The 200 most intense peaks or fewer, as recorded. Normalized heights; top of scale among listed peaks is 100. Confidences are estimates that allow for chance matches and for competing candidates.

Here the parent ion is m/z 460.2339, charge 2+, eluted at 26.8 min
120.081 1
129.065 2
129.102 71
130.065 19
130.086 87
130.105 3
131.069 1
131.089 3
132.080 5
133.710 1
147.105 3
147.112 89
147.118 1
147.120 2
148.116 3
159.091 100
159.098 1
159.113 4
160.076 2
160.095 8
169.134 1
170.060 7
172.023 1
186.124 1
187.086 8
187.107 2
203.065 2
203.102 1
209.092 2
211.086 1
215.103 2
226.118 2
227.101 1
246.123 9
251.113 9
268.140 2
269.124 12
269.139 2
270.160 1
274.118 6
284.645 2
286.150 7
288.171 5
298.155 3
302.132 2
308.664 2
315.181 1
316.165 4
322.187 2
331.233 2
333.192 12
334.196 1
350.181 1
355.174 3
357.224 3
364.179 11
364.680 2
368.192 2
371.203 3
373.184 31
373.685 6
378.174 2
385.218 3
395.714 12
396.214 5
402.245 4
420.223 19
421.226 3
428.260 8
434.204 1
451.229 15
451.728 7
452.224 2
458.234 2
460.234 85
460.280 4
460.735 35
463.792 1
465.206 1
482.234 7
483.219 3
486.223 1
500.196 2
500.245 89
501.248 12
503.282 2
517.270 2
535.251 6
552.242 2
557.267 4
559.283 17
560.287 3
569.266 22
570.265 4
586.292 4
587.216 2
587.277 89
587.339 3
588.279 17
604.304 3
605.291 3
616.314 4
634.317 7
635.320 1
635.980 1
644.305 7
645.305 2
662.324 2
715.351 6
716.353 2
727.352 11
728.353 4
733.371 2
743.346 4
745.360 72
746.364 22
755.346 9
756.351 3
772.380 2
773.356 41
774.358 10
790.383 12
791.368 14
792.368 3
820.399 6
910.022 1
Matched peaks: 147.112 (y1), 333.192 (y2), 420.223 (y3), 535.251 (y4), 634.317 (y5), 395.714 (y6^2), 286.150 (b2), 385.218 (b3), 500.245 (b4), 587.277 (b5), 773.356 (b6), 129.102 (y1-H2O), 130.086 (y1-NH3), 315.181 (y2-H2O), 316.165 (y2-NH3), 616.314 (y5-H2O), 268.140 (b2-H2O), 269.124 (b2-NH3), 368.192 (b3-NH3), 482.234 (b4-H2O), 483.219 (b4-NH3), 569.266 (b5-H2O), 755.346 (b6-H2O), 378.174 (b6-H2O^2), 357.224 (a3), 559.283 (a5), 745.360 (a6), 451.229 (parent-H2O^2), 460.234 (parent^2), 203.065 (int(DS)), 215.103 (int(VD)), 246.123 (int(SW-CO)), 274.118 (int(SW)), 302.132 (int(VDS)), 371.203 (int(RVD)), 458.234 (int(RVDS)), 159.091 (W immonium), 130.105 (y1-H2O+i), 131.089 (y1-NH3+i), 148.116 (y1+i), 334.196 (y2+i), 396.214 (y6^2+i), 421.226 (y3+i), 451.728 (parent-H2O^2+i), 460.735 (parent^2+i), 501.248 (b4+i), 560.287 (a5+i), 570.265 (b5-H2O+i), 588.279 (b5+i), 635.320 (y5+i), 746.364 (a6+i), 756.351 (b6-H2O+i), 774.358 (b6+i)
Proposed peptide: ERVDSWK (99%)
PTMs: none | Precursor error: -2.9 ppm | Matched intensity: 78% | Order taken from the database: none
Another precursor seems to contribute: VSTEGDLAK/2 at m/z 460.24, with 187.107 (b2), 331.233 (y3), 503.282 (y5), 733.371 (y7), 820.399 (y8)

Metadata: Organism(s): Marchantia polymorpha. Digestion protease: trypsin. Mass spectrometer: Orbitrap Exploris 480. Fragmentation method: HCD.